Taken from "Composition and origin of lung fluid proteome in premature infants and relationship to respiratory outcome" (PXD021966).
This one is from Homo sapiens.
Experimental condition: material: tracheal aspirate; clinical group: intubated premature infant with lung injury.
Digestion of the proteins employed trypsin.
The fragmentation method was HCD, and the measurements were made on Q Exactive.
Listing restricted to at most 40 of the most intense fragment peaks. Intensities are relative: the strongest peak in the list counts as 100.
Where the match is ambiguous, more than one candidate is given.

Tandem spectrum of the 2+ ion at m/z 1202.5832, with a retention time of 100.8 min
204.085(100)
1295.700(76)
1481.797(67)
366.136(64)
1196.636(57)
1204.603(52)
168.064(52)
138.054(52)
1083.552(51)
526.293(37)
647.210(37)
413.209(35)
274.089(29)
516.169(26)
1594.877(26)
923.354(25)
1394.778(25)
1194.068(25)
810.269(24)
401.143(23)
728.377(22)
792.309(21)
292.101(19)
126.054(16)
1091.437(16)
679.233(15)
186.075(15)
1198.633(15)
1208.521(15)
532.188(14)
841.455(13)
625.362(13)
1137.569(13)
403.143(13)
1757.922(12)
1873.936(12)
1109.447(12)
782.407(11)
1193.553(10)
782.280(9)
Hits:
1. MPCAEDYLSVVLNQLCVLHEK [almost certain]
Modifications: none | Calculated mass: 2403.1637 Da | Mass error: -4.9 ppm | Matched intensity: 59% | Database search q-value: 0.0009 | Protein match: Albumin (ALB, P02768) | Organism: Homo sapiens | Residues the ladder does not order: M1-A4, N13-Q14, H19-K21
Peak assignments:
204.085(100) = ?
1295.700(76) = y11
1481.797(67) = y13
366.136(64) = ?
1196.636(57) = y10
1204.603(52) = ?
168.064(52) = ?
138.054(52) = ?
1083.552(51) = y9
526.293(37) = y4
647.210(37) = b6
413.209(35) = y3
274.089(29) = ?
516.169(26) = int. PCAED
1594.877(26) = y14
923.354(25) = b8
1394.778(25) = y12
1194.068(25) = p-NH3 2+
810.269(24) = b7
401.143(23) = int. PCAE
728.377(22) = y6
792.309(21) = ?
292.101(19) = ?
126.054(16) = ?
1091.437(16) = b10-H2O
679.233(15) = int. PCAEDY
186.075(15) = ?
1198.633(15) = ?
1208.521(15) = b11
532.188(14) = b5
841.455(13) = y7
625.362(13) = y5
1137.569(13) = ?
403.143(13) = b4
1757.922(12) = y15
1873.936(12) = ?
1109.447(12) = b10
782.407(11) = ?
1193.553(10) = ?
782.280(9) = a7